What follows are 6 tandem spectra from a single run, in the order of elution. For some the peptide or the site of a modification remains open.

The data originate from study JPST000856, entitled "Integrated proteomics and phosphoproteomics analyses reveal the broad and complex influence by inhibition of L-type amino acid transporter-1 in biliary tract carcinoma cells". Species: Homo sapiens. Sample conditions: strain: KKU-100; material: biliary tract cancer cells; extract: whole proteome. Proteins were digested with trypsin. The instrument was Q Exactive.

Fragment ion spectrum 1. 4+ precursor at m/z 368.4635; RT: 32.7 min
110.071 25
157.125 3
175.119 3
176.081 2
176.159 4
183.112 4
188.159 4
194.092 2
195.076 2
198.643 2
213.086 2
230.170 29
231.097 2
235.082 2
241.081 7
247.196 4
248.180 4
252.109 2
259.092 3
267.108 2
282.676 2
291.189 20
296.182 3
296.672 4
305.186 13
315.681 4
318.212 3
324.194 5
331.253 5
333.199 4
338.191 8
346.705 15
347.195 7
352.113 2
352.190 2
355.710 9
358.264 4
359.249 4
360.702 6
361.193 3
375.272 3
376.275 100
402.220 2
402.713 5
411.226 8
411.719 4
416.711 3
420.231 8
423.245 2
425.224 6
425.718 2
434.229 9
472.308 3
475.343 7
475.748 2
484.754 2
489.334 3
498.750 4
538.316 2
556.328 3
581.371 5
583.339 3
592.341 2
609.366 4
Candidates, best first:
* K[TMT6plex]NHEEEVK[TMT6plex] | 35%
* [TMT6plex]-KNHEEEVK[TMT6plex] | 35%
* another sequence or form | 30%
Positional isomers that this scan does not fully resolve.
Annotation for the first candidate: 376.275 y1, 475.343 y2, 472.308 b2, 609.366 b3, 305.186 b3^2+, 434.229 b5^2+, 498.750 b6^2+, 358.264 y1-H2O, 359.249 y1-NH3, 592.341 b3-NH3, 296.182 b3-H2O^2+, 296.672 b3-NH3^2+, 360.702 b4-H2O^2+, 361.193 b4-NH3^2+, 425.224 b5-H2O^2+, 425.718 b5-NH3^2+, 581.371 a3, 231.097 int EE-CO, 241.081 int EE-H2O, 252.109 int NH, 259.092 int EE, 267.108 int HE, 110.071 imm H, 230.170 whole tag

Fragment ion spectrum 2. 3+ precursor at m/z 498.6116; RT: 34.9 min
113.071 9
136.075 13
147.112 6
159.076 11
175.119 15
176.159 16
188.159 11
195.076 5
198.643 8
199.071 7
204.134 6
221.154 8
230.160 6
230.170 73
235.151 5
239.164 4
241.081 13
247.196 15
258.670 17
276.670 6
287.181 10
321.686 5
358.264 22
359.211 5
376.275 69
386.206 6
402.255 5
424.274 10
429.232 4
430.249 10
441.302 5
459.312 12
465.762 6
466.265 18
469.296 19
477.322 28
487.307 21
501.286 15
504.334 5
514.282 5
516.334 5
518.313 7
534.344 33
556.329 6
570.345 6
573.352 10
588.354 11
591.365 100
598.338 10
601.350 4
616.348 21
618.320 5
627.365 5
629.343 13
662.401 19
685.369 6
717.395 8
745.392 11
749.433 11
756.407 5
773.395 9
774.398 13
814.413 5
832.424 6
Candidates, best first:
* [TMT6plex]-KEEESAGGTK[TMT6plex] | 50%
* K[TMT6plex]EEESAGGTK[TMT6plex] | 45%
Positional isomers that this scan does not fully resolve.
Organism: Homo sapiens
Annotation for the first candidate: 376.275 y1, 477.322 y2, 239.164 y2^2+, 534.344 y3, 591.365 y4, 662.401 y5, 749.433 y6, 358.264 b1, 487.307 b2, 616.348 b3, 745.392 b4, 832.424 b5, 230.160 y2-H2O^2+, 516.334 y3-H2O, 258.670 y3-H2O^2+, 573.352 y4-H2O, 287.181 y4-H2O^2+, 469.296 b2-H2O, 235.151 b2-H2O^2+, 598.338 b3-H2O, 814.413 b5-H2O, 459.312 a2, 588.354 a3, 717.395 a4, 159.076 int SA, 230.170 whole tag

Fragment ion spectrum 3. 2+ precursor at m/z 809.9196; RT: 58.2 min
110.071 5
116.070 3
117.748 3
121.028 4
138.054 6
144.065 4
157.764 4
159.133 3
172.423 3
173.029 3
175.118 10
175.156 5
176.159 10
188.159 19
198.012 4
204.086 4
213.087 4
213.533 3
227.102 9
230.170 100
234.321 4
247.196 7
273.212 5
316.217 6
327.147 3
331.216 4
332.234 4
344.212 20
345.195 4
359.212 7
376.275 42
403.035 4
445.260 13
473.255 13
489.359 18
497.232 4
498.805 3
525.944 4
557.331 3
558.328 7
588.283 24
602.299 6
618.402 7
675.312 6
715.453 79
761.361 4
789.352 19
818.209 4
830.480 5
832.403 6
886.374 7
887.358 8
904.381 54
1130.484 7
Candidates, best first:
* [TMT6plex]-NEN[Deamidated]SNDPELK[TMT6plex] | 98%
PTMs: a TMT 6/10/11-plex tag on the N-terminus, deamidation on N3 and a TMT 6/10/11-plex tag on K10
Organism: Homo sapiens
Annotation: 376.275 y1, 489.359 y2, 618.402 y3, 715.453 y4, 830.480 y5, 344.212 b1, 473.255 b2, 588.283 b3, 675.312 b4, 789.352 b5, 904.381 b6, 1130.484 b8, 886.374 b6-H2O, 887.358 b6-NH3, 316.217 a1, 445.260 a2, 761.361 a5, 213.087 int DP, 227.102 int PE, 230.170 whole tag

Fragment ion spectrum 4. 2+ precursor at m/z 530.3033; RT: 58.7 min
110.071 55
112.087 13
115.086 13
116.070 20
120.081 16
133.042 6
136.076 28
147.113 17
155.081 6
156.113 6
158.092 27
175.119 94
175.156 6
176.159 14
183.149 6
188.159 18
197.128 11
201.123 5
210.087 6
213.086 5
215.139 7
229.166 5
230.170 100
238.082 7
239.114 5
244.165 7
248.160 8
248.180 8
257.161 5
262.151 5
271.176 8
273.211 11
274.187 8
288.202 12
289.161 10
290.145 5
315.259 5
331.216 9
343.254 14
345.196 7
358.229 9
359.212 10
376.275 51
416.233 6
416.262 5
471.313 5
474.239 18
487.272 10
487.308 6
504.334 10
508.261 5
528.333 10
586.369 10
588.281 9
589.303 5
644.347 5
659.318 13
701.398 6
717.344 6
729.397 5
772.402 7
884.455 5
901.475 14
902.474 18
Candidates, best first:
* [TMT6plex]-EN[Deamidated]NALLR | 95%
* [TMT6plex]-ENADIIR | 5%
Another sequence also explains some of the peaks.
PTMs: a TMT 6/10/11-plex tag on the N-terminus and deamidation on N2
Organism: Homo sapiens
Annotation for the first candidate: 175.119 y1, 288.202 y2, 586.369 y5, 701.398 y6, 359.212 b1, 474.239 b2, 588.281 b3, 659.318 b4, 772.402 b5, 158.092 y1-NH3, 271.176 y2-NH3, 331.216 a1, 112.087 imm R-NH3, 230.170 whole tag

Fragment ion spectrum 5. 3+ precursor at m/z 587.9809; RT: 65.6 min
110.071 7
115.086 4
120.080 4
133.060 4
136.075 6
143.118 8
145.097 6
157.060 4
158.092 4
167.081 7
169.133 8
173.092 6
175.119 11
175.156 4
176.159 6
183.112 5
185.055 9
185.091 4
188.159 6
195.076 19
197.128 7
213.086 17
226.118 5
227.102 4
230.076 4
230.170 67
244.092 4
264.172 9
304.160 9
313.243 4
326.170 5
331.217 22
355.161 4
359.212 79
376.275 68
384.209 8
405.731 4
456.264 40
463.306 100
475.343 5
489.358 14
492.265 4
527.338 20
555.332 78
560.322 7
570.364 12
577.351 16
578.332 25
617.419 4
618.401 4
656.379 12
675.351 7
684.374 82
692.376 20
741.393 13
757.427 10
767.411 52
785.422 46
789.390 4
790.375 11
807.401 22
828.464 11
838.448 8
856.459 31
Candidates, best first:
* [TMT6plex]-EPVETAVDNN[Deamidated]SK[TMT6plex] | 65%
* [TMT6plex]-EPVETAVDN[Deamidated]NSK[TMT6plex] | 35%
Positional isomers that this scan does not fully resolve.
Organism: Homo sapiens
Annotation for the first candidate: 376.275 y1, 463.306 y2, 578.332 y3, 692.376 y4, 807.401 y5, 359.212 b1, 456.264 b2, 555.332 b3, 684.374 b4, 785.422 b5, 856.459 b6, 560.322 y3-H2O, 675.351 y4-NH3, 789.390 y5-H2O, 790.375 y5-NH3, 767.411 b5-H2O, 838.448 b6-H2O, 331.217 a1, 527.338 a3, 656.379 a4, 757.427 a5, 828.464 a6, 145.097 int TA-CO, 169.133 int PV-CO, 173.092 int TA, 197.128 int PV, 230.076 int DN, 326.170 int PVE, 230.170 whole tag

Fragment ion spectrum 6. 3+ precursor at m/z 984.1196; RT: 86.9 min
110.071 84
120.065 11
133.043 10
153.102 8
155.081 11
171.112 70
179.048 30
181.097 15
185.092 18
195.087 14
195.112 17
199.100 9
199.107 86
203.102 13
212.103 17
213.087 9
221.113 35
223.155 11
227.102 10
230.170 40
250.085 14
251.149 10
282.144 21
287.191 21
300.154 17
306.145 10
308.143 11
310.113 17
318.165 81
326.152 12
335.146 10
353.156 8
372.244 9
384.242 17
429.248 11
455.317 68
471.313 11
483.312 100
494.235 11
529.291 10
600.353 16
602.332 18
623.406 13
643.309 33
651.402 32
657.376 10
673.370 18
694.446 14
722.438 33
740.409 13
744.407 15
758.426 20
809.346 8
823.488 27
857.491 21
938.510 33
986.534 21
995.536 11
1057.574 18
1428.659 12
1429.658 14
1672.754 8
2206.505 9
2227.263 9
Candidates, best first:
* [TMT6plex]-GPVPAATN[Deamidated]GC[Carbamidomethyl]TGDANGHLQEEPPMPTT picked at isotope +1 | 90%
PTMs: a TMT 6/10/11-plex tag on the N-terminus, deamidation on N8 and carbamidomethylation on C10
Organism: Homo sapiens
Annotation: 120.065 y1, 221.113 y2, 318.165 y3, 643.309 y6, 287.191 b1, 384.242 b2, 483.312 b3, 651.402 b5, 722.438 b6, 823.488 b7, 938.510 b8, 995.536 b9, 1428.659 b13, 203.102 y2-H2O, 300.154 y3-H2O, 455.317 a3, 623.406 a5, 694.446 a6, 171.112 int PT-CO, 181.097 int PT-H2O, 195.087 int GH, 195.112 int PP, 199.107 int PT, 223.155 int HL-CO, 227.102 int EP, 251.149 int HL, 326.152 int PPM, 110.071 imm H, 133.043 imm C(cam), 230.170 whole tag, 1429.658 b13 isotope